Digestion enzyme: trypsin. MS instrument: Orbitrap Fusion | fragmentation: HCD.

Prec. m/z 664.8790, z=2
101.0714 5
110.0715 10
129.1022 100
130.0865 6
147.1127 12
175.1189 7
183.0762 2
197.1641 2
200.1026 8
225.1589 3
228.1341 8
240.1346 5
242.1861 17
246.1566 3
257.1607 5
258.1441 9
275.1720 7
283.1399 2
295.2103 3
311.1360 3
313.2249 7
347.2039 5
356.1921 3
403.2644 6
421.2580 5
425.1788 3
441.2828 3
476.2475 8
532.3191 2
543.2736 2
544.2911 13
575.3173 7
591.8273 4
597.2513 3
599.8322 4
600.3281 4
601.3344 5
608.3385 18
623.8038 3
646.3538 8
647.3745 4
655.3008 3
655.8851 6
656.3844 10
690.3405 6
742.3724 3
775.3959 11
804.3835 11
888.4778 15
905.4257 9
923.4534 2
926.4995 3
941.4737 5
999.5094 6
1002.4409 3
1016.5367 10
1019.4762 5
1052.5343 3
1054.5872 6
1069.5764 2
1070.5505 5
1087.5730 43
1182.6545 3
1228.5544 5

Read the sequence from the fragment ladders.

Precursor m/z 664.8790, charge 2+, neutral mass 1327.743 Da.

y series, reading in from the C-terminus, initial value water plus a proton (19.018):
y1 147.1127: +128.0949 = K
y2 275.1720: +128.0593 = Q
y3 403.2644: +128.0924 = K
y5 646.3538: +243.0894 = possibly D + Q, or E + N, or G + W (order not shown)
y6 775.3959: +129.0421 = E
y7 888.4778: +113.0819 = L/I
y8 1016.5367: +128.0589 = Q
y9 1087.5730: +71.0363 = A
Final y -> MH+: 241.18 = possibly K + L/I (order not shown)

From the N-terminus, the b series, with one proton (1.007) as its origin:
b2 242.1861: +241.1788 = possibly K + L/I (order not shown)
b3 313.2249: +71.0388 = A
b4 441.2828: +128.0579 = Q
b ion 926.4995: +485.2167 = an unassigned stretch
b ion 1054.5872: +128.0877 = K
b ion 1182.6545: +128.0673 = Q
Remainder from the last b ion to MH+ minus water: 128.09 = K

What the steps support is [241.1788]AQLE[243.0894]KQK; they leave the rest open. Each L may be isoleucine.

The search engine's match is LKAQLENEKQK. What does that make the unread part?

- LK: calculated 241.179, observed 241.1788
- NE: calculated 243.086, observed 243.0894
Its calculated mass is 1327.746 Da, and the precursor gives 1327.743.

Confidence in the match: 99%
Matched peaks: y1+ = 147.1127, y2+ = 275.1720, y3+ = 403.2644, y5+ = 646.3538, y6+ = 775.3959, y7+ = 888.4778, y8+ = 1016.5367, y9+ = 1087.5730, y9++ = 544.2911, y10++ = 608.3385, b2+ = 242.1861, b3+ = 313.2249, b4+ = 441.2828, b8+ = 926.4995, b9+ = 1054.5872, b10+ = 1182.6545, b10++ = 591.8273, y1-H2O+ = 129.1022, y1-NH3+ = 130.0865, y2-H2O+ = 257.1607, y2-NH3+ = 258.1441, y8-NH3+ = 999.5094, y9-NH3+ = 1070.5505, y10-NH3++ = 599.8322, b2-NH3+ = 225.1589, b3-H2O+ = 295.2103, int. AQ = 200.1026, imm Q = 101.0714, y10-NH3++ 13C = 600.3281